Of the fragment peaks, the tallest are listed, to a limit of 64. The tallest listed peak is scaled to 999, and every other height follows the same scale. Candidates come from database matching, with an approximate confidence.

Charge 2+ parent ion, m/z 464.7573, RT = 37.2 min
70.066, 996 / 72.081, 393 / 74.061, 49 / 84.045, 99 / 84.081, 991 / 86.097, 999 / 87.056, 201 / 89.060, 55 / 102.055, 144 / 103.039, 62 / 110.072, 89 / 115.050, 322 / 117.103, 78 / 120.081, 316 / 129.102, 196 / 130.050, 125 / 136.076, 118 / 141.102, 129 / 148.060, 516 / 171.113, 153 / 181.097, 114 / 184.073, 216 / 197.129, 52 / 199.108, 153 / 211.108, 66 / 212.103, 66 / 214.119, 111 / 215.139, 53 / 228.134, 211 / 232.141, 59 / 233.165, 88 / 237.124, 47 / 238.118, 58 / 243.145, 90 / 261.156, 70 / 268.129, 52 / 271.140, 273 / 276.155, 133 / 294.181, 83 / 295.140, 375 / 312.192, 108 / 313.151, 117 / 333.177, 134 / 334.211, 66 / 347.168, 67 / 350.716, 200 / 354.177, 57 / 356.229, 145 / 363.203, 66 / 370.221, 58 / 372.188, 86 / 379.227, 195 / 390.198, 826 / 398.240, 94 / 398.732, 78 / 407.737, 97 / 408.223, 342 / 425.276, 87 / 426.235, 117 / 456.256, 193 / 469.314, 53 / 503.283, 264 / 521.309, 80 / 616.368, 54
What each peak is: 148.060 y(1), 390.198 y(2), 503.283 y(3), 616.368 y(4), 407.737 y(6)++, 115.050 b(2), 212.103 b(3), 313.151 b(4), 426.235 b(5), 130.050 y(1)-H2O, 372.188 y(2)-H2O, 398.732 y(6)-H2O++, 295.140 b(4)-H2O, 408.223 b(5)-H2O, 521.309 b(6)-H2O, 87.056 a(2), 398.240 a(5), 171.113 internal PT-CO, 181.097 internal PT-H2O, 197.129 internal TI-H2O, 199.108 internal PT, 215.139 internal TI, 294.181 internal PTI-H2O, 312.192 internal PTI, 356.229 internal IK(gg), 425.276 internal PTII, 469.314 internal IIK(gg), 70.066 Imm-P, 74.061 Imm-T, 84.045 Imm-E-H2O, 86.097 Imm-L/I, 102.055 Imm-E
Peptide: GGPTIIK(gg)E
Estimated confidence: confident, 99%
Other candidates: n/a
Modifications: a diglycine remnant of ubiquitin on K7 | Error: -2.7 ppm | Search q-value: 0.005 | Protein: FIP (Fungus-Induced Protein) Related (fipr-21, Q20277) | Position in protein: 98-105 | Organism: Caenorhabditis elegans | Observed mass: 927.500 Da | Specificity: one end was not made by the enzyme | Order not fixed by the main ion series: none

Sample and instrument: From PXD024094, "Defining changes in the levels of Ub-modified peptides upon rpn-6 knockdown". This sample is of Caenorhabditis elegans origin. Study of how proteasome loss changes ubiquitinated peptides in young adult Caenorhabditis elegans. Day-5 adult worms were fed control vector RNAi or rpn-6 RNAi, and diGly-modified peptides were enriched and quantified label-free. Sample conditions: material: whole worms; genotype: wild type; time: day 5 of adulthood; extract: diGly (K-ε-GG) peptide enrichment; treatment: rpn-6 RNAi. The protease used was trypsin. The instrument was Q Exactive HF, and the fragmentation method was HCD.